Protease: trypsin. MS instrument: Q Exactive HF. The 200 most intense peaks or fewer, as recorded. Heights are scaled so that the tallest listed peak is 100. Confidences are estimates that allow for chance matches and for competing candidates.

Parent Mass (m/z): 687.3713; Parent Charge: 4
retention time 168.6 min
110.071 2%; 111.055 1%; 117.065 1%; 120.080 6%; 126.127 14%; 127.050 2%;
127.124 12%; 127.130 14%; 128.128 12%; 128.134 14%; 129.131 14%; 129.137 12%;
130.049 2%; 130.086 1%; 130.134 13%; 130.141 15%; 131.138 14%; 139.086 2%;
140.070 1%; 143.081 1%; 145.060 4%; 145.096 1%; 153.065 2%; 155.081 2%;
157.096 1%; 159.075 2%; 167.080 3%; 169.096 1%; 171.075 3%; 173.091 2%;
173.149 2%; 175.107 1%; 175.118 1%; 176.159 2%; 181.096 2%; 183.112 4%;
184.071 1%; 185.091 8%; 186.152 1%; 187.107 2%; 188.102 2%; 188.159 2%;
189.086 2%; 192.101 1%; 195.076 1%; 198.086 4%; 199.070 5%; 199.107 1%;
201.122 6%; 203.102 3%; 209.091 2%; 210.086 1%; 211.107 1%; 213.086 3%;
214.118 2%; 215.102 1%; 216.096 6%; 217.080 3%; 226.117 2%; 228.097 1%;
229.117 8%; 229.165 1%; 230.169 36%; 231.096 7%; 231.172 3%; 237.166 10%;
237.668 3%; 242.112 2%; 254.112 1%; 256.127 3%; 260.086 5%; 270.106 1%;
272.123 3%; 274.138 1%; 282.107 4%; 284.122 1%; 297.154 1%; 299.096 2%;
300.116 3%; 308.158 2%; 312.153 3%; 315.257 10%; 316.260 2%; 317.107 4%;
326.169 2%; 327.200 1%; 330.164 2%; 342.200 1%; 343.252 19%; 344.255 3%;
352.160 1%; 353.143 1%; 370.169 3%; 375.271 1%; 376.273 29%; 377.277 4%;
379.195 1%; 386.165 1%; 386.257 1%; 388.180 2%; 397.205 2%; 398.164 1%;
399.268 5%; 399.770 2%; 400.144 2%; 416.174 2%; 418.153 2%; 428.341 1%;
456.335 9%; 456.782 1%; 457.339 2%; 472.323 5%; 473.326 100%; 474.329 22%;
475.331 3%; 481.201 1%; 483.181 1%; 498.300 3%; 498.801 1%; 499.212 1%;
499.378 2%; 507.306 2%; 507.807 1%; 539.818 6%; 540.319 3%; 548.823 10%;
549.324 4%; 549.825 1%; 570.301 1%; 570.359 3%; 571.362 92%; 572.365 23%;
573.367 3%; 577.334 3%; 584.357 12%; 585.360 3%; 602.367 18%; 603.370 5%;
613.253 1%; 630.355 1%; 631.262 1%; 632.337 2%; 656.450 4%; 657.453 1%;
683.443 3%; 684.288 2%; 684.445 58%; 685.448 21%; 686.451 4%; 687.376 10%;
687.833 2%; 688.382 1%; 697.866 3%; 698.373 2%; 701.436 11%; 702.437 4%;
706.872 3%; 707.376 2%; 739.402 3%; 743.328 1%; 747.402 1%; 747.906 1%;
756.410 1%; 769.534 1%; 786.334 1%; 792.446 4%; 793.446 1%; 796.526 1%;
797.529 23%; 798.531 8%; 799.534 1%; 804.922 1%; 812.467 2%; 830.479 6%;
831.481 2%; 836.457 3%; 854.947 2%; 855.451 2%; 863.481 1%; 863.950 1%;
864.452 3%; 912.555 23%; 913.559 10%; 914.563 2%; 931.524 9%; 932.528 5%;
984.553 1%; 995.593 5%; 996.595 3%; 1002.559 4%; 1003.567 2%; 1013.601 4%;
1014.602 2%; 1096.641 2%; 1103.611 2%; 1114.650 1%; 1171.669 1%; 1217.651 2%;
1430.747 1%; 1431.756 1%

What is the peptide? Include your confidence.
(tmt)-IIDIIDTTGSGDVNTATEVEPK(tmt), confident, 99%

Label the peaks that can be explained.
473.326 [y2+] | 571.362 [b3+] | 684.445 [b4+] | 230.169 [intact tag] | 376.273 [y1+] | 572.365 [b3+ iso1] | 912.555 [b6+] | 797.529 [b5+] | 474.329 [y2+ iso1] | 685.448 [b4+ iso1] | 343.252 [b1+] | 602.367 [y3+] | 130.141 [reporter] | 131.138 [reporter] | 126.127 [reporter] | 129.131 [reporter] | 128.134 [reporter] | 127.130 [reporter] | 130.134 [reporter] | 128.128 [reporter] | 584.357 [y3-H2O+] | 127.124 [reporter] | 129.137 [reporter] | 701.436 [y4+] | 913.559 [b6+ iso1] | 315.257 [a1+] | 237.166 [y2++] | 456.335 [b2+] | 931.524 [y6+] | 798.531 [b5+ iso1] | 185.091 [internal TT-H2O] | 229.117 [internal ID] | 231.096 [internal TE] | 830.479 [y5+] | 201.122 [internal ID-CO] | 216.096 [internal NT] | 260.086 [internal SGD] | 199.070 [internal DT-H2O] | 603.370 [y3+ iso1] | 995.593 [b7-H2O+] | 932.528 [y6+ iso1] | 377.277 [y1+ iso1] | 198.086 [internal NT-H2O] | 702.437 [y4+ iso1] | 317.107 [internal GSGD] | 1013.601 [b7+] | 145.060 [internal GS] | 656.450 [a4+] | 686.451 [b4+ iso2] | 1002.559 [y7+] | 256.127 [internal TAT-H2O] | 573.367 [b3+ iso2] | 585.360 [y3-H2O+ iso1] | 231.172 [intact tag iso1] | 344.255 [b1+ iso1] | 475.331 [y2+ iso2] | 312.153 [internal IDT-H2O] | 213.086 [internal TE-H2O] | 996.595 [b7-H2O+ iso1] | 217.080 [internal DT] | 203.102 [internal TT] | 272.123 [internal GDV] | 237.668 [y2++ iso1] | 187.107 [internal DV-CO] | 1014.602 [b7+ iso1] | 173.091 [internal TA] | 831.481 [y5+ iso1] | 914.563 [b6+ iso2] | 1103.611 [y8+] | 1003.567 [y7+ iso1] | 155.081 [internal TA-H2O] | 1217.651 [y9+] | 127.050 [internal GS-H2O] | 159.075 [internal TG] | 812.467 [y5-H2O+] | 1096.641 [b8-H2O+] | 189.086 [internal DT-CO] | 188.102 [internal NT-CO] | 457.339 [b2+ iso1] | 308.158 [internal VEP-H2O] | 388.180 [internal NTAT] | 214.118 [internal VN] | 330.164 [internal IDT] | 326.169 [internal VEP] | 316.260 [a1+ iso1] | 145.096 [internal TA-CO] | 799.534 [b5+ iso2] | 1430.747 [b12+] | 428.341 [a2+] | 215.102 [internal DV] | 657.453 [a4+ iso1] | 1114.650 [b8+] | 175.107 [internal TT-CO] | 984.553 [y7-H2O+] | 117.065 [internal GS-CO] | 769.534 [a5+] | 1171.669 [b9+] | 274.138 [internal TAT] | 386.165 [internal GDVN] | 1431.756 [b12+ iso1] | 342.200 [internal IDI]

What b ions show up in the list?
b1, b2, b3, b4, b5, b6, b7, b8, b9 and b12.

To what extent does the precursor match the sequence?
With a calculated m/z of 687.3745, the error comes to -4.7 ppm.